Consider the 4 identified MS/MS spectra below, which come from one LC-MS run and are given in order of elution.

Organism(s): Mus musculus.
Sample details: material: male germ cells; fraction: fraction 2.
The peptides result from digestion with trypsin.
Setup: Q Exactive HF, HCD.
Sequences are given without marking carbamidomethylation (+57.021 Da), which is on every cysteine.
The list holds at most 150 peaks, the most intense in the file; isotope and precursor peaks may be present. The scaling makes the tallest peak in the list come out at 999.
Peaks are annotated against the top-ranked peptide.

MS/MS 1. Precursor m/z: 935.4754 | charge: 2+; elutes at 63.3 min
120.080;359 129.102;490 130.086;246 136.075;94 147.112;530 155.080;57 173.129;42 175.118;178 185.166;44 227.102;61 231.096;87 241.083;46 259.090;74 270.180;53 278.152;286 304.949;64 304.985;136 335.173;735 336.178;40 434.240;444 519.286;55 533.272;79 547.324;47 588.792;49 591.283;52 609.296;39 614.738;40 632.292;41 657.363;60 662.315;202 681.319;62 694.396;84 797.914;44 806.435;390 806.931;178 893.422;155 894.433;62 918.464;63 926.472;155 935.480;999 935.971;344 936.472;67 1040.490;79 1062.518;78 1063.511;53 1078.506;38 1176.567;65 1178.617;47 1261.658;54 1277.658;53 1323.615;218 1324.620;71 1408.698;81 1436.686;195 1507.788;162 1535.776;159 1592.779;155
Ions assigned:
ion	m/z
y1 +K	147.112
y2 +M	278.152
y3 +G	335.173
y4 +V	434.240
y5 +I	547.324
y6 +F	694.396
y11	1261.658
y14^2 +PPR	806.435
b2 +EE	259.090
b5 +PPR	609.296
b9	1062.518
b10 +N	1176.567
b10^2	588.792
b11 +F	1323.615
b11^2	662.315
b13 +IV	1535.776
b14 +G	1592.779
y1-H2O	129.102
y1-NH3	130.086
y14-NH3^2	797.914
b2-H2O	241.083
b5-H2O	591.283
a2	231.096
a13	1507.788
p-H2O^2	926.472
p^2	935.480
int. EP	227.102
int. IVG	270.180
Imm-F	120.080
y3 13C	336.178
y14^2 13C	806.931
b11 13C	1324.620
Top hit: EEPPRPLQN[Deamidated]NFIVGMK
Confidence in the match: fairly confident, 90%
Could also be: EEPPRPLQNN[Deamidated]FIVGMK [doubtful, 5%]
The site of the modification is ambiguous.

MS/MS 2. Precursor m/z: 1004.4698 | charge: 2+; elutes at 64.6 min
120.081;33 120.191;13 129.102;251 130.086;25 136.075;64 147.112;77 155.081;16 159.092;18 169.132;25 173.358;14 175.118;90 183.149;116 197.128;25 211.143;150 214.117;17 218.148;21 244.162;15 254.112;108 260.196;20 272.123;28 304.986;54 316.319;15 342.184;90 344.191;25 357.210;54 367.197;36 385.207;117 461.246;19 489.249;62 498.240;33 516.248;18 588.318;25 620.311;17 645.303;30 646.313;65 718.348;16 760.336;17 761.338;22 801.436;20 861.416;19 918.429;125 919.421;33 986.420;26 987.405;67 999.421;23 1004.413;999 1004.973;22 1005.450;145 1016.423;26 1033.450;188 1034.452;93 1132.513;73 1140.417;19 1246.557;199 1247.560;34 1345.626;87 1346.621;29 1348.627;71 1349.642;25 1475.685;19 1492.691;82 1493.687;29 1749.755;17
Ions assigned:
ion	m/z
y1 +K	147.112
y2 +A	218.148
y6	646.313
y8 +SQ	861.416
y9 +G	918.429
y10 +N[Deamidated]	1033.450
y11 +V	1132.513
y12 +N	1246.557
y13 +V	1345.626
y14 +F	1492.691
b3 +SSP	272.123
b4 +L	385.207
b5 +M	516.248
y1-H2O	129.102
y1-NH3	130.086
y10-NH3	1016.423
y14-NH3	1475.685
b3-H2O	254.112
b4-H2O	367.197
b5-H2O	498.240
b6-H2O	645.303
a4	357.210
int. PL-CO	183.149
int. PL	211.143
int. VN	214.117
int. PLM	342.184
int. PLMF	489.249
int. PLMFV	588.318
Imm-F	120.081
y10 13C	1034.452
y12 13C	1247.560
y13 13C	1346.621
y14 13C	1493.687
Top hit: SSPLMFVNVN[Deamidated]GSQGQNEAK
Confidence in the match: fairly confident, 95%

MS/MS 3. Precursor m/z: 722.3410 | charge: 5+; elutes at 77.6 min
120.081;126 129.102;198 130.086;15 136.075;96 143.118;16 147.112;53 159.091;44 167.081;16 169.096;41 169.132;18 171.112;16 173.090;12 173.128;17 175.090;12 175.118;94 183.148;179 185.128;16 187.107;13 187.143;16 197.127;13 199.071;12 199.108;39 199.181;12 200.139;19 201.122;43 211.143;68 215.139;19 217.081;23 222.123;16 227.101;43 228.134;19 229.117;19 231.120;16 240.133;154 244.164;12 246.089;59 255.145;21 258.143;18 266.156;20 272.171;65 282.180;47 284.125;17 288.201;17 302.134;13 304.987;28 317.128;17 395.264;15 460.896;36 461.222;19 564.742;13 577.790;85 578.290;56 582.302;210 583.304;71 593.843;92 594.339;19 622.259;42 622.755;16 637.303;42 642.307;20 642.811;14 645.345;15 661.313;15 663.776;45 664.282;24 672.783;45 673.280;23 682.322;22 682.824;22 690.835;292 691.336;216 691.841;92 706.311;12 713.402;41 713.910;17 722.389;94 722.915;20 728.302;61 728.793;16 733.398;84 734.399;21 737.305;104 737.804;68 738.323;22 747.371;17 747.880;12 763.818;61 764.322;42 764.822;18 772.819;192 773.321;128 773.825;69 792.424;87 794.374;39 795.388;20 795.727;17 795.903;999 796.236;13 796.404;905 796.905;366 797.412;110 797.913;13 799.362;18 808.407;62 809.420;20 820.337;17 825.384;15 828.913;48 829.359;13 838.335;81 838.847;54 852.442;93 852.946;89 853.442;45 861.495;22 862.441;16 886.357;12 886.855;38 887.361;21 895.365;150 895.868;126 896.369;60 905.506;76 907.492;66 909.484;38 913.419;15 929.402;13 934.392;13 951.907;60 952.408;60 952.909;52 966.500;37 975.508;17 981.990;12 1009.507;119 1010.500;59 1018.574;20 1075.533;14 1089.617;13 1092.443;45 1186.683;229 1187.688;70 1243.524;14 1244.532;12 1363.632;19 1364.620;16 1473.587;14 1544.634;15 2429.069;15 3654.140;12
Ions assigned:
ion	m/z
y1 +R	175.118
y2 +P	272.171
y4 +FY	582.302
y6 +PD	794.374
y9^2 +GFR	577.790
y10^2 +E	642.307
y11^2 +P	690.835
y11^3	460.896
y12^2 +I	747.371
y13^2 +P	795.903
y14^2 +I	852.442
b2 +KH	266.156
b6	637.303
b8 +TS	825.384
b11^2 +SSE	564.742
b12 +D	1243.524
b12^2	622.259
b13^2 +T	672.783
b14 +E	1473.587
b14^2	737.305
b15 +A	1544.634
b15^2	772.819
b16^2 +M	838.335
b17^2 +N	895.365
b18^2 +I	951.907
y2-NH3	255.145
y11-NH3	1363.632
y11-NH3^2	682.322
b13-H2O^2	663.776
b14-H2O^2	728.302
b14-NH3^2	728.793
b15-H2O^2	763.818
b17-H2O^2	886.357
b17-NH3^2	886.855
int. IP-CO	183.148
int. DT-H2O	199.071
int. PE-CO	199.108
int. NI-CO	200.139
int. IP	211.143
int. DT	217.081
int. PE	227.101
int. NI	228.134
int. MN	246.089
int. PEG	284.125
int. TEA	302.134
int. AMN	317.128
Imm-F	120.081
Imm-Y	136.075
y9^2 13C	578.290
y4 13C	583.304
b12^2 13C	622.755
y10^2 13C	642.811
b13-H2O^2 13C	664.282
b13^2 13C	673.280
y11-NH3^2 13C	682.824
y11^2 13C	691.336
y11^2 13C2	691.841
b14^2 13C	737.804
b15-H2O^2 13C	764.322
b15-H2O^2 13C2	764.822
b15^2 13C	773.321
b15^2 13C2	773.825
y13^2 13C	796.404
y13^2 13C2	796.905
y13^2 13C3	797.412
y14^2 13C	852.946
y14^2 13C2	853.442
b17-NH3^2 13C	887.361
b17^2 13C	895.868
b17^2 13C2	896.369
b18^2 13C	952.408
b18^2 13C2	952.909
b12 13C	1244.532
Top hit: KHNAADTSSSEDTEAMNIIPIPEGFRPDFYPR at M+2
Confidence in the match: confident, 99%

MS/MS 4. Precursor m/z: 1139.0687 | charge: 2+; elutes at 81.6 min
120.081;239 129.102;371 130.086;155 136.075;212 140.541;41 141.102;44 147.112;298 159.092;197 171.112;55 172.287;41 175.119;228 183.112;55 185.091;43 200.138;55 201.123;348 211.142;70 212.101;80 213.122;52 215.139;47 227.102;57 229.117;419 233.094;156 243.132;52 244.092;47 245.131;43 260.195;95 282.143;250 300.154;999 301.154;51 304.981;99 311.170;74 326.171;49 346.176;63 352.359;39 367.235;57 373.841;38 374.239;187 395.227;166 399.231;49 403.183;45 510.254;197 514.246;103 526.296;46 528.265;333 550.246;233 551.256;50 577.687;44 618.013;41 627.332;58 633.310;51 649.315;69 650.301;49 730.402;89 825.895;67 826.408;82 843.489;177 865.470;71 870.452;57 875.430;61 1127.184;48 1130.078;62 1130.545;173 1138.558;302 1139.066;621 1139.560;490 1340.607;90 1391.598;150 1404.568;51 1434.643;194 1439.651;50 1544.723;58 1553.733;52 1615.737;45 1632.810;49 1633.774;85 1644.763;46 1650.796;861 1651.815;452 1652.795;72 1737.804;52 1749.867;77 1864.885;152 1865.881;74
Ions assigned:
ion	m/z
y1 +K	147.112
y2 +I	260.195
y3 +N	374.239
y7	730.402
y8 +I	843.489
y14	1553.733
y15 +P	1650.796
y15^2	825.895
y16 +V	1749.867
y16^2	875.430
y17 +D	1864.885
b2 +EV	229.117
b3 +A	300.154
b5 +ID	528.265
b6 +V	627.332
b13	1434.643
y1-H2O	129.102
y1-NH3	130.086
y15-H2O	1632.810
y15-NH3	1633.774
b3-H2O	282.143
b4-H2O	395.227
b5-H2O	510.254
b16-NH3	1644.763
a2	201.123
p-NH3^2	1130.545
p^2	1139.066
int. VA	171.112
int. PN	212.101
int. LE-CO	215.139
int. LE	243.132
int. EN	244.092
int. VPN	311.170
Imm-W	159.092
b3 13C	301.154
p^2 13C	1139.560
y17 13C	1865.881
Top hit: EVAIDVPNVSWSDIGGLENIK with a sodium ion in place of a proton (+21.982 Da); the site is not settled
Confidence in the match: fairly confident, 90%